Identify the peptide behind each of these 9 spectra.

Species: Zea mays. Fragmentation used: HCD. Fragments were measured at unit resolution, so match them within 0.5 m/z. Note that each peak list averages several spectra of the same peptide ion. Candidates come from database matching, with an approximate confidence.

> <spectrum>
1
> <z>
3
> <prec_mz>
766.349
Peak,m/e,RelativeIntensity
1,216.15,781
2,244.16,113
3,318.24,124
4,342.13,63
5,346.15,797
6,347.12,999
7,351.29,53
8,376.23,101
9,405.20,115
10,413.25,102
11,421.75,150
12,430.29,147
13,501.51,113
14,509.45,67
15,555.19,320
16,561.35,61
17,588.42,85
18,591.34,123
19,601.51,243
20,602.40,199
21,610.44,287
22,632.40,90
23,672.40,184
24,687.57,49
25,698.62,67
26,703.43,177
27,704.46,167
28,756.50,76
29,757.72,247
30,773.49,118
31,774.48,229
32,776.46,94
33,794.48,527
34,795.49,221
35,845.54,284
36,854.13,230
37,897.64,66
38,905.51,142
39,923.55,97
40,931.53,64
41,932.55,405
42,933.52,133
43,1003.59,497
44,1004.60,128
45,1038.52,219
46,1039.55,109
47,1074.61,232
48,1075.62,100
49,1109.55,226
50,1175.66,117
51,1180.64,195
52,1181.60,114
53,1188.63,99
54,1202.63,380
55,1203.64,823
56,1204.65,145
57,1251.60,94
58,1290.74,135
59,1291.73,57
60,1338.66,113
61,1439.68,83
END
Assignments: y4 at 376.23, y6 +PH at 610.44, y8 +PS at 794.48, y9 +E at 923.55, y10 +D at 1038.52, y11 +A at 1109.55, y11^2 at 555.19, y12 +A at 1180.64, y13 +A at 1251.60, y14 +S at 1338.66, y15 +T at 1439.68, y18^2 +PVA at 854.13, y19^2 +S at 897.64, y21^3 +GY at 672.40, b6 at 591.34, b13 at 1188.63, y8-18 at 776.46, y9-18 at 905.51, a10 at 931.53, y8 13C at 795.49, y10 13C at 1039.55, y12 13C at 1181.60
Candidate: DAPGYSPVATSAAADEPSPHGN[+0.9840]GK
How sure: very high, 99%
Molecular formula: C97H145N27O38 | Intensity explained: 29%

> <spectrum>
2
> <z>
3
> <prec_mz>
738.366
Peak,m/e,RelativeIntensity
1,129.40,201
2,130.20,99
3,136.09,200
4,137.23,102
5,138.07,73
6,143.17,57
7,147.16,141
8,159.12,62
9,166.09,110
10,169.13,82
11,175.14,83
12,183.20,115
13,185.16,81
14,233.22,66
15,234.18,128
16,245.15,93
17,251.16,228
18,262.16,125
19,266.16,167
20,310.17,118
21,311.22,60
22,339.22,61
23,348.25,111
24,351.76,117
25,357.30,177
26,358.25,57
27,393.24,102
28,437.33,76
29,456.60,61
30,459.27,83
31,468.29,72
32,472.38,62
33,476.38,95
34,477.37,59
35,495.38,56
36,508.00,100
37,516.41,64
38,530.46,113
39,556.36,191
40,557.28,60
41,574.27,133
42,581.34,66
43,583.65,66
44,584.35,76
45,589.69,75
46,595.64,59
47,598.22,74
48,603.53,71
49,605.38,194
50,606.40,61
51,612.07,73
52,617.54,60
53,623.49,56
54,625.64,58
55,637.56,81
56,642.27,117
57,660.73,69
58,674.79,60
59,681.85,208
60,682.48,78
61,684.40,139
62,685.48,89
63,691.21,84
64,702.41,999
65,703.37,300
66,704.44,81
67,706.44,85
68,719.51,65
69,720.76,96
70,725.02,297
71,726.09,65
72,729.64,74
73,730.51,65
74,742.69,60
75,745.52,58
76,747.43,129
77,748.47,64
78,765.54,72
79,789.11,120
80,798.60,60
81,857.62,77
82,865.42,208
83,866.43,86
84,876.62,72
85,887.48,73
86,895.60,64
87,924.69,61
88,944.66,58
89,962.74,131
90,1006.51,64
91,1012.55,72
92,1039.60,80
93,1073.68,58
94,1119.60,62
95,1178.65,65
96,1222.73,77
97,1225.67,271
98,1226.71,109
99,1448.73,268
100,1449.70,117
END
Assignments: y1 +K at 147.16, y2 +D at 262.16, y3 +M at 393.24, y5 +PD at 605.38, y6 +P at 702.41, y6^2 at 351.76, y7 +Y at 865.42, y8 +F at 1012.55, y13 at 1448.73, y13^2 at 725.02, y14^2 +K at 789.11, y15^2 +H at 857.62, y17^2 +PL at 962.74, y17^3 at 642.27, y18^3 +F at 691.21, b2 +AA at 143.17, b7 at 765.54, y2-17 at 245.15, y6-18 at 684.40, a5 at 472.38, b14-18^2 or b7-18 at 747.43, immonium Y at 136.09, y5 13C at 606.40, y6 13C at 703.37, y7 13C at 866.43, y13 13C at 1449.70
Candidate: AAFPLHKPPGANFYPPDMDK
How sure: very high, 99%
Molecular formula: C104H149N25O27S | Intensity explained: 40%

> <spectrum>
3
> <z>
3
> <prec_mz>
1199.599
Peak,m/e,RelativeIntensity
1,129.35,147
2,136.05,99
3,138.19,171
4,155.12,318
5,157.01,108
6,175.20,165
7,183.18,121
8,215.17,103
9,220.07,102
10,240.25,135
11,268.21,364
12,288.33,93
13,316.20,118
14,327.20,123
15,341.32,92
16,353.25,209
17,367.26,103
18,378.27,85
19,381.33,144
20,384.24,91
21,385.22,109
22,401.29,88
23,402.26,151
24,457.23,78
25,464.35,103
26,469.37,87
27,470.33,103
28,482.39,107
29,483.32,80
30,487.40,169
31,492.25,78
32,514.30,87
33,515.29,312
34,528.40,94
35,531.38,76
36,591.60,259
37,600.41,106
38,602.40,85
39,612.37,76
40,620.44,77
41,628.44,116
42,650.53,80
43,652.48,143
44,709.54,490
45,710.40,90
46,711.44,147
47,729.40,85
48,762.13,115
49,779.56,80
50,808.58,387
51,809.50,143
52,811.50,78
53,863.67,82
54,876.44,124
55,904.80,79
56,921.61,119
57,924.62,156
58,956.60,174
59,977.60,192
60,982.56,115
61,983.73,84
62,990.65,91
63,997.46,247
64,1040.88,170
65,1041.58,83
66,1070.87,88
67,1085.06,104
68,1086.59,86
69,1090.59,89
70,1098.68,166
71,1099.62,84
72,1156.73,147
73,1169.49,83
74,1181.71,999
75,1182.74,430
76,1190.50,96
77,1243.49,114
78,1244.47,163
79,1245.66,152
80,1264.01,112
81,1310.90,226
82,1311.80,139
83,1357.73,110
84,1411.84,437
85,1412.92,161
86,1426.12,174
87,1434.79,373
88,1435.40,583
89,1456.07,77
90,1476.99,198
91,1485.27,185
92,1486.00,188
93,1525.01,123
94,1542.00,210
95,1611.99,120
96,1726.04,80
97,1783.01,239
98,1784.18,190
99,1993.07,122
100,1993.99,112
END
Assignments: y1 +R at 175.20, y2 +L at 288.33, y3 +L at 401.29, y5 +HN at 652.48, y6 +G at 709.54, y7 +V at 808.58, y8 +I at 921.61, y10 +PY at 1181.71, y10^2 at 591.60, y11 +E at 1310.90, y12 +T at 1411.84, y13 +L at 1525.01, y14 +S at 1611.99, y15 +N at 1726.04, y15^2 at 863.67, y16 +G at 1783.01, y18 +PI at 1993.07, y18^2 at 997.46, y23^2 at 1264.01, y27^2 at 1434.79, y28^2 +T at 1485.27, y28^3 at 990.65, b4 at 402.26, b6 +II at 628.44, b7 +T at 729.40, b3-18 at 327.20, b7-18 at 711.44, a2 at 220.07, a6 at 600.41, b4-18 or y3-17 at 384.24, b5 or y4 at 515.29, y29^2 or b30^2 at 1542.00, immonium Y at 136.05, y6 13C at 710.40, y7 13C at 809.50, y10 13C at 1182.74, y11 13C at 1311.80, y12 13C at 1412.92, y16 13C at 1784.18, y18 13C at 1993.99
Candidate: C[+57.0215]SPGIITPTGSTSC[+57.0215]ANPIGNSLTEPYIVGHNLLR
How sure: very high, 99%
Molecular formula: C154H250N44O51S2 | Intensity explained: 50%

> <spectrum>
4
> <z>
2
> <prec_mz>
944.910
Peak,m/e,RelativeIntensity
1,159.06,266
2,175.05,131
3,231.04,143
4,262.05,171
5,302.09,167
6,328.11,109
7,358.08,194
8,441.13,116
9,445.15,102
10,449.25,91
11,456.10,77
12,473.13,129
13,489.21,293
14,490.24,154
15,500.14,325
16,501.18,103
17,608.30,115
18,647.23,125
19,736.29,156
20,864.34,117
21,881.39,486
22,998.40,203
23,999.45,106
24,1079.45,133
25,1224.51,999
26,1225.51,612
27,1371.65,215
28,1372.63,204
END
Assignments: y2 +DK at 262.05, y6 at 736.29, y8 +FD at 998.40, y10 +PE at 1224.51, y11 +F at 1371.65, b3 +ADD at 302.09, y4-18 at 456.10, b6-18 at 647.23, a2 at 159.06, b5-18 or y8^2 at 500.14, y8 13C at 999.45, y10 13C at 1225.51, y11 13C at 1372.63
Candidate: ADDSEFPEFDFDIVDK
How sure: high, 90%
Molecular formula: C85H117N17O32 | Intensity explained: 60%

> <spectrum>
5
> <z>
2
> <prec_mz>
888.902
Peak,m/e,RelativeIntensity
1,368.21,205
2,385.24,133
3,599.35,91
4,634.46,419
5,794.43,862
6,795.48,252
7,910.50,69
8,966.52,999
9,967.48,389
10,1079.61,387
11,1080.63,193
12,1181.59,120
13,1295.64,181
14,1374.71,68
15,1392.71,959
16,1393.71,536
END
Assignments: y5 at 634.46, y6 +C[+57.0215] at 794.43, y8 +GD at 966.52, y9 +L at 1079.61, y11 +DT at 1295.64, y12 +P at 1392.71, b5 at 385.24, y12-18 at 1374.71, b5-17 at 368.21, y6 13C at 795.48, y8 13C at 967.48, y9 13C at 1080.63, y12 13C at 1393.71
Candidate: AAAGNPDTLGDC[+57.0215]PFSQR
How sure: high, 90%
Molecular formula: C73H113N23O27S | Intensity explained: 95%

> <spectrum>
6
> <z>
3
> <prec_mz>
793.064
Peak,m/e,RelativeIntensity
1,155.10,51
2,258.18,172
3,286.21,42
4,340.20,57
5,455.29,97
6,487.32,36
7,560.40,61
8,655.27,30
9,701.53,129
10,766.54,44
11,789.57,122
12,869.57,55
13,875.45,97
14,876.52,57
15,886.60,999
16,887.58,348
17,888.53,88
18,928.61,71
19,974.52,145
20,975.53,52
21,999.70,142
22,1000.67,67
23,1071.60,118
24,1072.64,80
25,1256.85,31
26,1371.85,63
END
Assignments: y5 at 560.40, y8 +GAT at 789.57, y9 +P at 886.60, y10 +I at 999.70, y14 at 1371.85, b2 +EQ at 258.18, y2-17 at 286.21, y4-18 at 455.29, y9-17 at 869.57, y21-18^3 at 701.53, y9 13C at 887.58
Candidate: EQFPGANDFGSEVIPGATSIGKR
How sure: high, 90%
Molecular formula: C104H161N29O35 | Intensity explained: 68%

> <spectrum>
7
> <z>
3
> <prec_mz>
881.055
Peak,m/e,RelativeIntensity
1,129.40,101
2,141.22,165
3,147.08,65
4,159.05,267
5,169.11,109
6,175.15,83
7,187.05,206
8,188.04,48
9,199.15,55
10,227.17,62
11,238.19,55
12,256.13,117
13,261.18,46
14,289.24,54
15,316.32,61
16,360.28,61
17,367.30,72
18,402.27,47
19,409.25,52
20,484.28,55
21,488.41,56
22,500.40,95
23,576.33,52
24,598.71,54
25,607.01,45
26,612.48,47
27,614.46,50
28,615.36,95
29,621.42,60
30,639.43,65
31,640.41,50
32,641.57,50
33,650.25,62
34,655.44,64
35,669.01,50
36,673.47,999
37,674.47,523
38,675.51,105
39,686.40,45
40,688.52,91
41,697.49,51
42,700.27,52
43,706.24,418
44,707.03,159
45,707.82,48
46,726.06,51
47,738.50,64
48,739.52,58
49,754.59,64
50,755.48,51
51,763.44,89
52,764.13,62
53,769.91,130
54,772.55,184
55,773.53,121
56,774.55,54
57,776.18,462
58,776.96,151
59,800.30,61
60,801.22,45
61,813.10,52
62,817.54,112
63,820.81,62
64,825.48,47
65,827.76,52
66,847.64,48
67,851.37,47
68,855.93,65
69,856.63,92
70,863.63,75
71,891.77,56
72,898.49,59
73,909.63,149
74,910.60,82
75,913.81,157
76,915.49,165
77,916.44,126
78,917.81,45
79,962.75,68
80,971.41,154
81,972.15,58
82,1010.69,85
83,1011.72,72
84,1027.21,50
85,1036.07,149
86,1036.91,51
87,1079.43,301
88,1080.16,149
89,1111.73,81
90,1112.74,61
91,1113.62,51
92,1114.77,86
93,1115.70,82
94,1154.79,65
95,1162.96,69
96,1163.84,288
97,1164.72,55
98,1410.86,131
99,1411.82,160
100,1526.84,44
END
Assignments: y1 +R at 175.15, y3 +GG at 289.24, y4 +I at 402.27, y6 +SS at 576.33, y7 +P at 673.47, y8 +V at 772.55, y9 +H at 909.63, y10 +T at 1010.69, y11 +T at 1111.73, y12^2 +T at 607.01, y14 +PT at 1410.86, y14^2 at 706.24, y15^2 +D at 763.44, y17^2 +AN[+0.9840] at 856.63, y19^2 +DD at 971.41, y20^2 +E at 1036.07, y21^2 +S at 1079.43, y23^2 +PA at 1163.84, y23^3 at 776.18, b2 +DA at 187.05, b3 +E at 316.32, b5 +PA at 484.28, y7-18 at 655.44, b2-18 at 169.11, y7 13C at 674.47, y9 13C at 910.60, y11 13C at 1112.74
Candidate: DAEPASEDDAN[+0.9840]DPTTTTHVPSSIGGR
How sure: very high, 99%
Molecular formula: C106H165N31O48 | Intensity explained: 47%

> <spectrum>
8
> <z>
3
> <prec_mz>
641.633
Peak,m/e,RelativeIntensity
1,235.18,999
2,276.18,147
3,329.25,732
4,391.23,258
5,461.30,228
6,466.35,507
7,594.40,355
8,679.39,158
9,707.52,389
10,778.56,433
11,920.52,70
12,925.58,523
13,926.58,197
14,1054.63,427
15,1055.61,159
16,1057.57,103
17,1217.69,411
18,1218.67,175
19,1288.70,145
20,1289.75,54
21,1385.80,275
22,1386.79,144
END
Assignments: y3 +PGR at 329.25, y4 +H at 466.35, y5 +Q at 594.40, y6 +L at 707.52, y7 +A at 778.56, y8 +F at 925.58, y9 +E at 1054.63, y10 +Y at 1217.69, y11 +A at 1288.70, y12 +P at 1385.80, b4 at 391.23, a2 at 235.18, y8 13C at 926.58, y9 13C at 1055.61, y10 13C at 1218.67, y11 13C at 1289.75, y12 13C at 1386.79
Candidate: DFGAM[+15.9949]PAYEFALQHPGR
How sure: very high, 99%
Molecular formula: C87H123N23O25S | Intensity explained: 90%

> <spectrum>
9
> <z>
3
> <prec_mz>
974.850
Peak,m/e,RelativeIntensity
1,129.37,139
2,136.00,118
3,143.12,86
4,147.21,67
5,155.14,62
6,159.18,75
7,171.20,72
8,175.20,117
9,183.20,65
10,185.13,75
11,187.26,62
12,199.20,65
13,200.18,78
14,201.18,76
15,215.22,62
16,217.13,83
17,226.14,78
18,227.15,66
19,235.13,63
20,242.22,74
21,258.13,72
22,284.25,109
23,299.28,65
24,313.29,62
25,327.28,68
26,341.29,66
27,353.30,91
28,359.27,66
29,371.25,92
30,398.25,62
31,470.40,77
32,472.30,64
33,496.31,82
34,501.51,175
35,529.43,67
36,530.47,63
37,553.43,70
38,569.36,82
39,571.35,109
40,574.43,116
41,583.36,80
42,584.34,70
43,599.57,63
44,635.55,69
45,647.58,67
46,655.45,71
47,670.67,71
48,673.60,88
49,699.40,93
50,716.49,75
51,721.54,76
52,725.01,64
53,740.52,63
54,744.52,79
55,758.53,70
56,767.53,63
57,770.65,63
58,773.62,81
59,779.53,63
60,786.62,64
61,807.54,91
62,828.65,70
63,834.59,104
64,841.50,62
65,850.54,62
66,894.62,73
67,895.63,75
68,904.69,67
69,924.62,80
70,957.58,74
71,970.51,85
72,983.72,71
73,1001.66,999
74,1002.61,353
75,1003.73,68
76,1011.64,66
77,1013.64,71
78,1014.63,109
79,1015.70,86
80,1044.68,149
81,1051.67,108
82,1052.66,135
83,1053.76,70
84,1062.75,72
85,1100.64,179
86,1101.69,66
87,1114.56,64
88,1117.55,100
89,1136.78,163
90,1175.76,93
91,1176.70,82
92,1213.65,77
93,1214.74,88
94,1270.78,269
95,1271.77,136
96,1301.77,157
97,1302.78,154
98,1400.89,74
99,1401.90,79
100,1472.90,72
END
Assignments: y1 +R at 175.20, y3 +AI at 359.27, y6 +GGT at 574.43, y7 +V at 673.60, y8 +A at 744.52, y10 +PC[+57.0215] at 1001.66, y10^2 at 501.51, y11 +V at 1100.64, y12 +L at 1213.65, y13 +G at 1270.78, b2 +AV at 171.20, b3 +L at 284.25, b4 +S at 371.25, b6 +SL at 571.35, b7 +Q at 699.40, b8 +E at 828.65, b10 +DT at 1044.68, y3-18 at 341.29, y7-18 at 655.45, b4-18 at 353.30, b6-18 at 553.43, y10 13C at 1002.61, y11 13C at 1101.69, y13 13C at 1271.77
Candidate: AVLSSLQEDTPGAAAQIGLVPC[+57.0215]AVGGTAIR
How sure: very high, 99%
Molecular formula: C125H212N36O42S | Intensity explained: 38%